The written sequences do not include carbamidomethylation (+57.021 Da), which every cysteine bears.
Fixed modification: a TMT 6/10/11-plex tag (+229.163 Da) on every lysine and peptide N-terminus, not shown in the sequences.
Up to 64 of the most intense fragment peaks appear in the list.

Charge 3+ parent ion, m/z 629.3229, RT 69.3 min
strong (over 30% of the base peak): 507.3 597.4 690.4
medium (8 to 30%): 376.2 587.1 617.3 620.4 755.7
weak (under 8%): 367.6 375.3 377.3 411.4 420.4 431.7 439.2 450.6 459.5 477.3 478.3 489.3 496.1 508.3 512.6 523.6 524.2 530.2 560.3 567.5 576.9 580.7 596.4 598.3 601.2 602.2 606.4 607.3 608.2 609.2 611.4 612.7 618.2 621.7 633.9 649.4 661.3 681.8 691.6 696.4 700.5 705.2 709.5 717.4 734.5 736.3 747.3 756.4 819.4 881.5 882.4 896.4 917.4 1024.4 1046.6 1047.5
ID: TFEECQQNLMK (confident)
PTMs: only the fixed ones; Formula: C75[13C]8H134N18[15N]2O25S2; Precursor mass error: -0.6 ppm; Explained intensity: 45%; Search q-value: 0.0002; Source protein: E3 SUMO-protein ligase RanBP2 (RANBP2, P49792); Residues: 3036-3046; Protein's organism: Homo sapiens
Fragment annotation: 376.2 -> y1 | 377.3 -> y1 M+1 | 489.3 -> y2-H2O | 507.3 -> y2 | 508.3 -> y2 M+1 | 607.3 -> b3 | 620.4 -> y3 | 690.4 -> b9++ | 717.4 -> y4-NH3 | 734.5 -> y4 | 736.3 -> b4 | 755.7 -> b10++ | 896.4 -> b5 | 1024.4 -> b6

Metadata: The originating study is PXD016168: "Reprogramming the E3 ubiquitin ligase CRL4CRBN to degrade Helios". The sample was obtained from Homo sapiens. Sample conditions: run type: fraction series; strain: Jurkat; material: cells; health: T-cell acute lymphoblastic leukemia cell line; time: 4 hours; tmt channels: vehicle (DMSO) x3, ALV1 1 µM, ALV2 1 µM; fraction: 4. Digestion enzyme: trypsin. Acquisition: CID on Orbitrap Fusion Lumos. Fragments were measured at unit resolution, so match them within 0.5 m/z.